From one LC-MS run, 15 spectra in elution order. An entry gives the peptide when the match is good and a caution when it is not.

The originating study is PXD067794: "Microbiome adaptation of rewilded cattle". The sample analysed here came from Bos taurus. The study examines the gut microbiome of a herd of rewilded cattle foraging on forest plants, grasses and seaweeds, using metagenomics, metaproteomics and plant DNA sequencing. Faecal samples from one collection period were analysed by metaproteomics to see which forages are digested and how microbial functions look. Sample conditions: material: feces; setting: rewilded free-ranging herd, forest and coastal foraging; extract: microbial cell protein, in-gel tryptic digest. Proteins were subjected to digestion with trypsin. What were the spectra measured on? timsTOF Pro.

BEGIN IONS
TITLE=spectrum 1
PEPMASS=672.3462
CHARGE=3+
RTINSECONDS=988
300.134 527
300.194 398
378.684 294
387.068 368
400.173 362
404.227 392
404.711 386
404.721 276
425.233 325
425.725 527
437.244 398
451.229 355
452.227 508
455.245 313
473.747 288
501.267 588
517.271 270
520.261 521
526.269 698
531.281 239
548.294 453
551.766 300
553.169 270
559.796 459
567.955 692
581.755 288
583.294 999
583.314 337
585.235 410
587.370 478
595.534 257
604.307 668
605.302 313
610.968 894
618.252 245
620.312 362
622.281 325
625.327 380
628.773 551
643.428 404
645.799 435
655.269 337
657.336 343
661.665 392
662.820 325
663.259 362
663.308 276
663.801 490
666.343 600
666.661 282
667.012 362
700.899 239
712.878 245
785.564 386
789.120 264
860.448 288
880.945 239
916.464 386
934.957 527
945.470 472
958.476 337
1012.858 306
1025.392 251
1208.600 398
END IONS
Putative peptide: unassigned

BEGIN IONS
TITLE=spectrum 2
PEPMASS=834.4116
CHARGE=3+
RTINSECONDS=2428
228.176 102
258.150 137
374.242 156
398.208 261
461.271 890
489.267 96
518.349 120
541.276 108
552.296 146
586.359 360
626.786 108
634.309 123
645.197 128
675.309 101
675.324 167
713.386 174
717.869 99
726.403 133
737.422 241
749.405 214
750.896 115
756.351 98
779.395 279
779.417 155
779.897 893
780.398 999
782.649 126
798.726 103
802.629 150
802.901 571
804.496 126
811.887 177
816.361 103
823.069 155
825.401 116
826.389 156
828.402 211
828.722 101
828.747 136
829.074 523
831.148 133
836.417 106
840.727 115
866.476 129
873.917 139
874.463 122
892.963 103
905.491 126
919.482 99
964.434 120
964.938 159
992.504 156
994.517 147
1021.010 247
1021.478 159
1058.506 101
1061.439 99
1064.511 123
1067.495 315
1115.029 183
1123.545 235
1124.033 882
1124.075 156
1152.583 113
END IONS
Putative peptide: (+57.02)-VVLGDHNLSQNDGTEQYISVQK
Est. probability: 30%
Competing matches: none found
Assigned peaks:
mz,ion
258.15,y_2-17
374.24,y_3
461.27,y_4
634.31,y_11^2
675.32,b_12^2
737.42,y_6
828.40,prec-18^3
828.75,prec-17^3
873.92,b_16-18^2
905.49,b_8
964.43,b_17^2
964.94,b_17^2 13C
992.50,b_9
994.52,y_8
1064.51,b_19^2
1115.03,y_20-17^2
1123.55,y_20^2
1152.58,y_10

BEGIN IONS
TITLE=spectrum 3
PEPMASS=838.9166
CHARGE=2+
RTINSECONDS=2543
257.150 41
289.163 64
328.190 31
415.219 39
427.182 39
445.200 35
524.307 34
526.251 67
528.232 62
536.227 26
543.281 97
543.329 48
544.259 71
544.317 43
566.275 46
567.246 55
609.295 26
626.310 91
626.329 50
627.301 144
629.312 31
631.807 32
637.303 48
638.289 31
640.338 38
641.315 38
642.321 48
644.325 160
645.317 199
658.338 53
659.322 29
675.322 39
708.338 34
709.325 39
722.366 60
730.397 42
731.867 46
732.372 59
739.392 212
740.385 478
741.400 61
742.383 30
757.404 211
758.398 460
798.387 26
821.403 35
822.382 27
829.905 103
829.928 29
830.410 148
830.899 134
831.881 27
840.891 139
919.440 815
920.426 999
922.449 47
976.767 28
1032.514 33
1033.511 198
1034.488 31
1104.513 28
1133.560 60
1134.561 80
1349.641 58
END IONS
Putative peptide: VDLSQTLPNAAYN(+0.98)NR
Est. probability: 45%
Competing matches: VDLSQTLPN(+0.98)AAYNNR 30%; VDLSQTLPNAAYNN(+0.98)R 5%
Same sequence; the site is what is uncertain.
Assigned peaks for the leading candidate:
mz,ion
289.16,y_2
328.19,b_3
415.22,b_4
526.25,b_5-17
543.28,b_5
567.25,y_4
626.31,b_6-18
627.30,b_6-17
631.81,y_11^2
638.29,y_5
644.33,b_6
675.32,y_12^2
709.33,y_6
731.87,y_13^2
732.37,y_13^2 13C
739.39,b_7-18
740.39,b_7-17
757.40,b_7
829.91,prec-18^2
830.41,prec-17^2
920.43,y_8
1033.51,y_9
1134.56,y_10
1349.64,y_12

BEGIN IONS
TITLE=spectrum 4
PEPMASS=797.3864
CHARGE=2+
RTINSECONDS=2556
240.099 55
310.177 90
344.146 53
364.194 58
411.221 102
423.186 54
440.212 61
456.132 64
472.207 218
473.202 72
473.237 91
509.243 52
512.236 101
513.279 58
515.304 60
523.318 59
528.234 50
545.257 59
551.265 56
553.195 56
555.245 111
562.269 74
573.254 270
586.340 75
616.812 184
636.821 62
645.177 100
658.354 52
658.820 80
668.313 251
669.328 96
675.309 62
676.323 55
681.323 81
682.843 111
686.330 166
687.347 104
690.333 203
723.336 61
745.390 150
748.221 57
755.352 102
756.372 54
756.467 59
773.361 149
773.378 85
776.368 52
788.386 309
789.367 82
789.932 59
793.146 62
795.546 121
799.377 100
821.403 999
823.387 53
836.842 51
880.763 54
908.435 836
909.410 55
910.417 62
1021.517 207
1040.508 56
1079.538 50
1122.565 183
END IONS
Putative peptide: DVQ(+0.98)QTLSPGDELYK
Est. probability: 90%
Competing matches: DVQQ(+0.98)TLSPGDELYK 10%
Same sequence; the site is what is uncertain.
Formula: C69H108N16O27 | Calculated monoisotopic mass: 1592.7570 Da
Assigned peaks for the leading candidate:
mz,ion
310.18,y_2
344.15,b_3
472.21,b_4
512.24,internal-PGDEL
545.26,a_5
555.25,b_5-18
573.25,b_5
616.81,y_11-18^2
668.31,b_6-18
681.32,y_12-18^2
686.33,b_6
690.33,y_12^2
755.35,b_7-18
773.36,b_7
788.39,prec-18^2
821.40,y_7
908.44,y_8
910.42,b_9-17
1021.52,y_9
1122.57,y_10

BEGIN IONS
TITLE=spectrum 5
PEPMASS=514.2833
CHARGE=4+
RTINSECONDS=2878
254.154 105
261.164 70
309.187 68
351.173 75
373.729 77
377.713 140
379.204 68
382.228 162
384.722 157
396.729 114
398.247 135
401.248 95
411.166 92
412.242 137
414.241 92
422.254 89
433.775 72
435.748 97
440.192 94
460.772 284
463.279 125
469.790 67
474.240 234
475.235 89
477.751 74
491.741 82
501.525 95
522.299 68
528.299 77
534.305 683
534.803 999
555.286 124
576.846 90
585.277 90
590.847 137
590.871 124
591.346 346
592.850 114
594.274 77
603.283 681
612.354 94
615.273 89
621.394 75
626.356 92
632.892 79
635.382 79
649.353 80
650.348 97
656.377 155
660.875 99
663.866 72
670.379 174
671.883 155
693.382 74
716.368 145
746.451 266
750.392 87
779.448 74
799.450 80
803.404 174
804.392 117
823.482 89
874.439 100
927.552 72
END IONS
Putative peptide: KARPQELPFLASIQ(+0.98)NQGR
Est. probability: 85%
Competing matches: none found
Formula: C90H148N28O27 | Calculated monoisotopic mass: 2053.1069 Da
Assigned peaks:
mz,ion
412.24,b_7^2
460.77,b_8^2
474.24,y_4
534.31,b_9^2
590.85,b_10^2
603.28,y_5
626.36,b_11^2
660.88,b_12-18^2
663.87,y_12-18^2
716.37,y_6
803.40,y_7
823.48,b_7
874.44,y_8

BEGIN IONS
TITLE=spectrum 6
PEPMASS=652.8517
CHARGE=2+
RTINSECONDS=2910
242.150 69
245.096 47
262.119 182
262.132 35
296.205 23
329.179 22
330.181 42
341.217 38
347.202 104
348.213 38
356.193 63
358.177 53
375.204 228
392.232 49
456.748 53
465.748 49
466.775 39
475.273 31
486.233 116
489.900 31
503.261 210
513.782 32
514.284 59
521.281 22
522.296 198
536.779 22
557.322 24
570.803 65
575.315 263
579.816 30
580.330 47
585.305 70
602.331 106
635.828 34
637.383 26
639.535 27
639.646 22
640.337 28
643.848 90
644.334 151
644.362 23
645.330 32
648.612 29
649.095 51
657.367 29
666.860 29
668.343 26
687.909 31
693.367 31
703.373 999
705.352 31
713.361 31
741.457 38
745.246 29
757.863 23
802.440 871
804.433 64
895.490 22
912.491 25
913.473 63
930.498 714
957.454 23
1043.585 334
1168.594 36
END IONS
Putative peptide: FNLQVQS(+27.99)LATR
Est. probability: 90%
Competing matches: none found
Formula: C57H93N17O18 | Calculated monoisotopic mass: 1303.6884 Da
Assigned peaks:
mz,ion
242.15,internal-LQ
245.10,b_2-17
262.12,b_2
330.18,y_3-17
341.22,internal-LQV
347.20,y_3
356.19,internal-NLQ
358.18,b_3-17
375.20,b_3
456.75,y_8-18^2
465.75,y_8^2
486.23,b_4-17
503.26,b_4
513.78,y_9-17^2
522.30,y_9^2
570.80,y_10-17^2
575.32,y_5
585.31,b_5-17
602.33,b_5
643.85,prec-18^2
644.33,prec-17^2
703.37,y_6
713.36,b_6-17
802.44,y_7
912.49,y_8-18
913.47,y_8-17
930.50,y_8
1043.59,y_9

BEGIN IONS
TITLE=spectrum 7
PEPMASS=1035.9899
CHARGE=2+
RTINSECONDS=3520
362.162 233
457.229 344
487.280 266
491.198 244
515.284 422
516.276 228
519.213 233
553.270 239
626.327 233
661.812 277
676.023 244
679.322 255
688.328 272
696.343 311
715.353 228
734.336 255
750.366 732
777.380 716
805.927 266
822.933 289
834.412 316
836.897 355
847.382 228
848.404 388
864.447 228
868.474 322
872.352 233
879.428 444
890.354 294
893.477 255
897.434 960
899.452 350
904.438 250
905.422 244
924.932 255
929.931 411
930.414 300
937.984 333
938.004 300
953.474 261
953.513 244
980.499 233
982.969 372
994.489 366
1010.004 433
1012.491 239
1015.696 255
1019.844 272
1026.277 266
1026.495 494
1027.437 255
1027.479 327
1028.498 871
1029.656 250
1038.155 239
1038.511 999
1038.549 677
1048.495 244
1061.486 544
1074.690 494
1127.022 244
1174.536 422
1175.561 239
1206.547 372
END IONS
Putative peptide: VLYSSEAFPT(+27.99)NFGDPEAAK
Est. probability: 35%
Competing matches: none found
Assigned peaks:
mz,ion
515.28,y_5
679.32,b_6
750.37,b_7
834.41,y_8
879.43,b_8-18
897.43,b_8
930.41,y_9-18
994.49,b_9
1027.48,prec-17^2
1174.54,y_11

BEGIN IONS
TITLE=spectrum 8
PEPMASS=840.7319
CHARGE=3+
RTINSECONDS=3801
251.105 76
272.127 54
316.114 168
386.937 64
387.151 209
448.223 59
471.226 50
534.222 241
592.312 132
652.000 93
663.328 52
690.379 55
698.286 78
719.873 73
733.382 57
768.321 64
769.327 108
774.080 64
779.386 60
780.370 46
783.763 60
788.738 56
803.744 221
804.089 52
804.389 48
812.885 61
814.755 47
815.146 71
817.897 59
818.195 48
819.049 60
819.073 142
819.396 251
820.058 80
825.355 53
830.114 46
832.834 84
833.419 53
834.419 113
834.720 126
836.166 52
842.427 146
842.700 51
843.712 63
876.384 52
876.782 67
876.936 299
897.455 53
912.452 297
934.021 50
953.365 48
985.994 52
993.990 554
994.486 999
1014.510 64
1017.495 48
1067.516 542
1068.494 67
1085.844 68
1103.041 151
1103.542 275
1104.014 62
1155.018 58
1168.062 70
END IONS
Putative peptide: DAEAFYASEVLS(+27.99)TNFKDSEAAVK
Est. probability: 15%
Competing matches: DAEAFYASEVLSTNFKDS(+27.99)EAAVK 15%; DAEAFYASEVLST(+27.99)NFKDSEAAVK 10%
Same sequence; the site is what is uncertain.
Assigned peaks for the leading candidate:
mz,ion
316.11,b_3
387.15,b_4
534.22,b_5
768.32,b_7
833.42,y_15^2
834.72,prec-18^3
876.94,y_16^2
912.45,y_17^2
993.99,y_18^2
994.49,y_18^2 13C
1067.52,y_19^2
1103.04,y_20^2
1103.54,y_20^2 13C

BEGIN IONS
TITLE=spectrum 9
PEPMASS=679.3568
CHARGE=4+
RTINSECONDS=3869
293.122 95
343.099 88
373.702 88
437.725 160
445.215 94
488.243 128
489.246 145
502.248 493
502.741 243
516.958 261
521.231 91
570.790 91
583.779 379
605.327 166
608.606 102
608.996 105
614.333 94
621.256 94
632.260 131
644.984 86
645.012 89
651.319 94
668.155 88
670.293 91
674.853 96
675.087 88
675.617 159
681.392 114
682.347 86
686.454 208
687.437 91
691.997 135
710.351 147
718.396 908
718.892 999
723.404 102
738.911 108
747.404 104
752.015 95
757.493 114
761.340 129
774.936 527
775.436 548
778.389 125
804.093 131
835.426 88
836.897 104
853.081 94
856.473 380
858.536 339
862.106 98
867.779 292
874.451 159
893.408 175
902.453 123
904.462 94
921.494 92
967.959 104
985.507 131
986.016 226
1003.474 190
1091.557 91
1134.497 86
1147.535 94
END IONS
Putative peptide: LGGRPTYEEYLGT(+27.99)EYVTAIANLKK
Est. probability: 35%
Competing matches: none found
Assigned peaks:
mz,ion
437.73,b_8^2
502.25,b_9^2
516.96,y_14^3
583.78,b_10^2
614.33,y_16^3
674.85,prec-18^4
675.09,prec-17^4
686.45,y_6
718.40,y_13^2
718.89,y_13^2 13C
757.49,y_7
774.94,y_14^2
775.44,y_14^2 13C
856.47,y_15^2
858.54,y_8
867.78,y_23^3
874.45,b_8
985.51,y_17^2
986.02,y_17^2 13C
1003.47,b_9

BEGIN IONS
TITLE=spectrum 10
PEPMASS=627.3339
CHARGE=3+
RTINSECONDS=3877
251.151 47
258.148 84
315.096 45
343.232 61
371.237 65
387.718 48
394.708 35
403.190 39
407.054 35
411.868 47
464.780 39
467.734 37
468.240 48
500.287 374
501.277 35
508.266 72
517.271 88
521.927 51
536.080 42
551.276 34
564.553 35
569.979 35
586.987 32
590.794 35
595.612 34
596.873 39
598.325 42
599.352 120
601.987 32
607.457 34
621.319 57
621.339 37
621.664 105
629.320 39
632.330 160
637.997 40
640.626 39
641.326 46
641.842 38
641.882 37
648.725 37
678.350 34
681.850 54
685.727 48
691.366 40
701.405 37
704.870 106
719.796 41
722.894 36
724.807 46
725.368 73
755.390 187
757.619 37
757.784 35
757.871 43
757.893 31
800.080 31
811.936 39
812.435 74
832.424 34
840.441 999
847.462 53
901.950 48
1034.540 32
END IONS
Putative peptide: SLGLTD(-18.01)DHIVFTVPIDR
Est. probability: 50%
Competing matches: SLGLTDD(-18.01)HIVFTVPIDR 35%; SLGLT(-18.01)DDHIVFTVPIDR 5%
Same sequence; the site is what is uncertain.
Assigned peaks for the leading candidate:
mz,ion
251.15,internal-HI
258.15,b_3
467.73,b_9^2
500.29,y_4
508.27,b_10-18^2
517.27,b_10^2
551.28,b_6-18
590.79,b_11^2
598.33,y_16^3
599.35,y_5
621.34,prec-18^3
621.66,prec-17^3
632.33,b_12-18^2
641.33,b_12^2
681.85,b_13-18^2
704.87,y_12^2
755.39,y_13^2
811.94,y_14^2
812.44,y_14^2 13C
840.44,y_15^2
847.46,y_7

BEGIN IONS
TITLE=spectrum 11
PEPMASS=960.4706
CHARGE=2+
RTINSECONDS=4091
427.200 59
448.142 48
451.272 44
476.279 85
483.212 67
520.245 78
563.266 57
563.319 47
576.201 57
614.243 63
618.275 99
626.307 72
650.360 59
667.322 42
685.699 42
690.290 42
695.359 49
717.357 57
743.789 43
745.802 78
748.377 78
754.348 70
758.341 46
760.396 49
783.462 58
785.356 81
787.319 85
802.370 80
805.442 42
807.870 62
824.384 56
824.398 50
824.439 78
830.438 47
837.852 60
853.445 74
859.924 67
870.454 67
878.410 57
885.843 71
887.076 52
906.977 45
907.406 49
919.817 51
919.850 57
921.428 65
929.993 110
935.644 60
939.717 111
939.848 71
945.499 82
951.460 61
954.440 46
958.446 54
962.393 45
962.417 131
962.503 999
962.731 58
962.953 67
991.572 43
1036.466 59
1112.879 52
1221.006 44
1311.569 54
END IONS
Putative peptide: no peptide assigned

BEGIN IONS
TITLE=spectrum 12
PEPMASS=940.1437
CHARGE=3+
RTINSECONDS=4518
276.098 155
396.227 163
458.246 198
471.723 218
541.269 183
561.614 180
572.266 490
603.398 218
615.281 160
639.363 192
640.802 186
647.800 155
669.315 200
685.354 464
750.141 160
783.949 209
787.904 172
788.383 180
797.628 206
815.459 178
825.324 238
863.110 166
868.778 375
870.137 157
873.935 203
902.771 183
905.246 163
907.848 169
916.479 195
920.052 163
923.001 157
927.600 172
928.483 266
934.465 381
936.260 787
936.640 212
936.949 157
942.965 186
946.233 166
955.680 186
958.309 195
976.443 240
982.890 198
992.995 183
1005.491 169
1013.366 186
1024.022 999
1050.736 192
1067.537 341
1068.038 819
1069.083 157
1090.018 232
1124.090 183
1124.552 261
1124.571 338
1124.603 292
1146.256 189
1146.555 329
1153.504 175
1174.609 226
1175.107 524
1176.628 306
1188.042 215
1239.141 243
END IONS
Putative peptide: DVQQTLSPGDELYKIIQQW(+3.99)PHYR
Est. probability: 25%
Competing matches: none found
Assigned peaks:
mz,ion
572.27,b_5
685.35,b_6
787.90,b_14^2
868.78,y_21^3
934.47,prec-17^3
1024.02,y_16^2
1067.54,y_17^2
1068.04,y_17^2 13C
1124.09,b_19^2
1153.50,b_11-17
1174.61,y_19^2
1175.11,y_19^2 13C

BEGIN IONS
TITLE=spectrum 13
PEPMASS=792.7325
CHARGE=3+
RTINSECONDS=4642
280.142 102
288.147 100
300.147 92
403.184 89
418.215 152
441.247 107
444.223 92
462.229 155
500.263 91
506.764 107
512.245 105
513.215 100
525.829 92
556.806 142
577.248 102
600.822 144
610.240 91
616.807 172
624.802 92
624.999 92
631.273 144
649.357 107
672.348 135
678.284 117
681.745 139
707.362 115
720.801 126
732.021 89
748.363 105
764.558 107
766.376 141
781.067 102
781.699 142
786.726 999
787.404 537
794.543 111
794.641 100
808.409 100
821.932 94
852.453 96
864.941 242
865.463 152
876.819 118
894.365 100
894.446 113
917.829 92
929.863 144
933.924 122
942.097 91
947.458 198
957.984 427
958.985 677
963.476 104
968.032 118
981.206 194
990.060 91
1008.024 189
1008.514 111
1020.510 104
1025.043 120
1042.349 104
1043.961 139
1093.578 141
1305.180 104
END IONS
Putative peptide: QSFVGEIWDVSLW(+31.99)DHVVSLK
Est. probability: 25%
Competing matches: QSFVGEIW(+31.99)DVSLWDHVVSLK 5%
Same sequence; the site is what is uncertain.
Assigned peaks for the leading candidate:
mz,ion
444.22,b_4-18
462.23,b_4
631.27,b_6-17
786.73,prec-18^3
808.41,y_13^2
864.94,y_14^2
947.46,b_8
957.98,y_16^2

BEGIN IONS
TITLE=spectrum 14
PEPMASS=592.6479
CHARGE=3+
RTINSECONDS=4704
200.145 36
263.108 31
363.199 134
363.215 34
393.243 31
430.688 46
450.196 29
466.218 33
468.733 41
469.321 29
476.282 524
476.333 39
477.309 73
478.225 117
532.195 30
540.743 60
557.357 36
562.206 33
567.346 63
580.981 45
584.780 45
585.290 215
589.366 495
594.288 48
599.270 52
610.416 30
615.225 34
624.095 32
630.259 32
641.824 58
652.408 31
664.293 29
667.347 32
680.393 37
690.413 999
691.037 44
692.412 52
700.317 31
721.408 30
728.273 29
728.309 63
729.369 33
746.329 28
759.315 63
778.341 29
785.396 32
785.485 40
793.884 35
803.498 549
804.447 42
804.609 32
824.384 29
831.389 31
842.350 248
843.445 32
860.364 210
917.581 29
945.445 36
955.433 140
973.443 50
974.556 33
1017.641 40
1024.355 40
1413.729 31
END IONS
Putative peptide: (+57.02)-GLGTDEETILTLLTSR
Est. probability: 35%
Competing matches: none found
Assigned peaks:
mz,ion
363.20,y_3
393.24,y_7-18^2
476.28,y_4
589.37,y_5
690.41,y_6
759.32,b_7
785.49,y_7-18
803.50,y_7
842.35,b_8-18
860.36,b_8
955.43,b_9-18
973.44,b_9

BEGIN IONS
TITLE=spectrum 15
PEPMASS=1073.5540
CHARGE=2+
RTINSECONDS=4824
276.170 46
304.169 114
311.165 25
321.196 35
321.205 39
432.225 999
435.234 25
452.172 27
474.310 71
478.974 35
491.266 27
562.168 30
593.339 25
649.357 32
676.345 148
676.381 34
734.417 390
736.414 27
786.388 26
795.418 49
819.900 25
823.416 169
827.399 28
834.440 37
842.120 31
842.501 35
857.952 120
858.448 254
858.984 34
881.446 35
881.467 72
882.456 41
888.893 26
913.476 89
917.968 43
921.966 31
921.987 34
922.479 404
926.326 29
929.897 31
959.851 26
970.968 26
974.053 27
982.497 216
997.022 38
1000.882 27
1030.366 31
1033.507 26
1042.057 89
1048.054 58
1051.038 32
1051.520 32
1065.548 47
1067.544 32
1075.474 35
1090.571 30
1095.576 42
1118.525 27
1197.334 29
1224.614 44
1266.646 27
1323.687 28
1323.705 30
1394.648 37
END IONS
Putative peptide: (+57.02)-VFQPFFVELTM(+15.99)PYSVIR
Est. probability: 75%
Competing matches: none found
Assigned peaks:
mz,ion
276.17,a_2
304.17,b_2
432.23,b_3
474.31,y_4
491.27,internal-PFFV
676.35,b_5
734.42,y_6
795.42,a_6
823.42,b_6
857.95,y_14^2
881.45,y_7
913.48,y_15-17^2
921.97,y_15^2
922.48,b_7
982.50,y_8
1033.51,b_8-18
1051.52,b_8
1095.58,y_9
1224.61,y_10
1323.71,y_11